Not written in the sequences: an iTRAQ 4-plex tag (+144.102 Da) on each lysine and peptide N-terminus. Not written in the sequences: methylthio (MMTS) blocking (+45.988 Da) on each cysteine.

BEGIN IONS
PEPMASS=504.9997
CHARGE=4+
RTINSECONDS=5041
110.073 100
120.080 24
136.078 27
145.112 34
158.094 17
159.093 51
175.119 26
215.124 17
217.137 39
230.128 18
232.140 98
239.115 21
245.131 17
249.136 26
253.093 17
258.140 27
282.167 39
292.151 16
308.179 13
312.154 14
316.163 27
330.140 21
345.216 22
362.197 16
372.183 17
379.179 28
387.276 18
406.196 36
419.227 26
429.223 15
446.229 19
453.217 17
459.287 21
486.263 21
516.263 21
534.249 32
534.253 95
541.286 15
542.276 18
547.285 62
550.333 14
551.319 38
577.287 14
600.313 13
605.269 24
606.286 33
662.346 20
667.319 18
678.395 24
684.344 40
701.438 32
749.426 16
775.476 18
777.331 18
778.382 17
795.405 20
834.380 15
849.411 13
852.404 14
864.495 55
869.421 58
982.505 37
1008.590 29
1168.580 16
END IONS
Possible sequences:
1) HHDPFAWLGQHTVDGR (confidence 0.99)
Precursor mass error: -6.9 ppm; Matched intensity: 48%; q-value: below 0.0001; Protein: 1,4-alpha-glucan branching enzyme GlgB (glgB, A0A2W1KER2); Location: 26-41; Species: Acidithiobacillus ferrooxidans; Order not shown by the fragments: G9-Q10, V13-D14
Interpreted peaks: 175.12 (y1), 232.14 (y2), 446.23 (y4), 547.29 (y5), 684.34 (y6), 869.42 (y8), 982.51 (y9), 1168.58 (y10), 282.17 (b1), 419.23 (b2), 534.25 (b3), 316.16 (b4^2), 778.38 (b5), 849.41 (b6), 667.32 (b10^2), 158.09 (y1-17), 330.14 (y3-17), 852.40 (y8-17), 239.12 (int. HT), 253.09 (int. HD), 110.07 (H immonium), 120.08 (F immonium), 159.09 (W immonium)

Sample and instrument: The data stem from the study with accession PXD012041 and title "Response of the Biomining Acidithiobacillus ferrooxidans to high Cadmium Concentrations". Biological source: Acidithiobacillus ferrooxidans ATCC 53993. The sample: strain: ATCC 53993; material: cells; itraq mix: control (114), adapted to 100 mM CdSO4 (115), 60 min shock in 75 mM CdSO4 (116). Digestion: trypsin. The instrument used was TripleTOF 5600.